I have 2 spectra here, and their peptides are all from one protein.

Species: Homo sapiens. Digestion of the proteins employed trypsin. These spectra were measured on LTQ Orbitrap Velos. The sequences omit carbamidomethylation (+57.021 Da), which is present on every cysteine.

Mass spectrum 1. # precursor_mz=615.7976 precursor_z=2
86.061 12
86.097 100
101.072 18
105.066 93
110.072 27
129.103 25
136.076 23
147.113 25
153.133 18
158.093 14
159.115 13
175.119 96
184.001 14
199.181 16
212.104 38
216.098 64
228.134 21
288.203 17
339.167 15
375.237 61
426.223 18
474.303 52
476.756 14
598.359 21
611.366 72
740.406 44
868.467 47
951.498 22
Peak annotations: 175.119 = y1; 288.203 = y2; 375.237 = y3; 474.303 = y4; 611.366 = y5; 740.406 = y6; 868.467 = y7; 216.098 = b2; 158.093 = y1-NH3; 426.223 = y7-NH3^2; 951.498 = y8-CH4SO; 86.097 = imm L/I; 101.072 = imm Q; 110.072 = imm H
Peptide: SQM[Oxidation]QEHVSLR, 99%

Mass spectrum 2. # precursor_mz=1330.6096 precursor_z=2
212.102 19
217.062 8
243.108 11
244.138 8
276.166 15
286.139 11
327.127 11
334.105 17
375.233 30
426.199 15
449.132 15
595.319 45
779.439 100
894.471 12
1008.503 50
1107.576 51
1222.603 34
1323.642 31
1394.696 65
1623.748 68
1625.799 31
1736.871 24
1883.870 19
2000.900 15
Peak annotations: 276.166 = y2; 375.233 = y3; 595.319 = y5; 779.439 = y7; 894.471 = y8; 1008.503 = y9; 1107.576 = y10; 1222.603 = y11; 1323.642 = y12; 1394.696 = y13; 1623.748 = y15; 1736.871 = y16; 212.102 = b3-H2O; 426.199 = b5-H2O; 286.139 = internal-AVD; 334.105 = internal-DAM[Oxidation]; 449.132 = internal-DAM[Oxidation]D
Peptide: ASAVDAM[Oxidation]DFINDATDVNDALGYVTR, 99%

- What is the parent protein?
  Collagen alpha-1(VI) chain (COL6A1, P12109).

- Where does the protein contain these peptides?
  SQMQEHVSLR (668-677), ASAVDAMDFINDATDVNDALGYVTR (901-925).

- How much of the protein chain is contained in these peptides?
  The peptides include 35 of the 1028 residues of the protein (3%).